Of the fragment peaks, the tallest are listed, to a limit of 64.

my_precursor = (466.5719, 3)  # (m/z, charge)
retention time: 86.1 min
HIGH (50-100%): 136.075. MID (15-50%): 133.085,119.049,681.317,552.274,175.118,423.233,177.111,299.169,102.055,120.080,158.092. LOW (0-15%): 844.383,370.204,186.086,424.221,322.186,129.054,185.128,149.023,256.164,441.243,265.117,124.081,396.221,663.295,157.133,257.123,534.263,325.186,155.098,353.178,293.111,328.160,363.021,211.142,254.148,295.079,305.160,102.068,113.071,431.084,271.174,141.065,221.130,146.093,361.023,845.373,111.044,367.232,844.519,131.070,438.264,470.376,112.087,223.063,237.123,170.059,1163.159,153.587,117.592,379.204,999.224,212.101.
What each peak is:
Imm-E	102.055
Imm-R-NH3	112.087
Imm-F	120.080
Imm-Y	136.075
internal-AL-CO	157.133
a2	158.092
y1	175.118
internal-AL	185.128
b2	186.086
internal-ALA	256.164
internal-YE-CO	265.117
a3	271.174
internal-YE	293.111
b3	299.169
y2-NH3	305.160
y2	322.186
b4-NH3	353.178
b4	370.204
y3	423.233
b5-NH3	424.221
b5	441.243
y4-H2O	534.263
y4	552.274
y5	681.317
y6	844.383
Proposed peptide: NALAALYEETFR
Est. probability: 99%
Modifications: none
Formula: C63H96N16O20
Calculated monoisotopic mass: 1396.6987 Da
Bond coverage: 10 of 11
Observed mass: 1396.694 Da
Residues the ladder does not order: N1-A2

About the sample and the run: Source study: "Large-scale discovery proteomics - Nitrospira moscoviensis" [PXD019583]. In terms of species, the sample is from Nitrospira moscoviensis. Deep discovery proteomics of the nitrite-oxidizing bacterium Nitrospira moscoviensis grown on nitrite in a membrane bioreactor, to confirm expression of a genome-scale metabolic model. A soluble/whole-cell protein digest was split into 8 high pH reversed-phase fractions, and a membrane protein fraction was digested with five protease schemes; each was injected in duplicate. Recorded for this sample: run type: fraction series; strain: M-1; genome: NZ_CP011801.1; material: cells; medium: NOB mineral salts medium with nitrite; setting: membrane bioreactor, steady state; extract: soluble protein fraction, high pH reversed-phase fractionated; fraction: high pH fraction 6. The proteins had been digested by trypsin. The spectra were recorded on Q Exactive.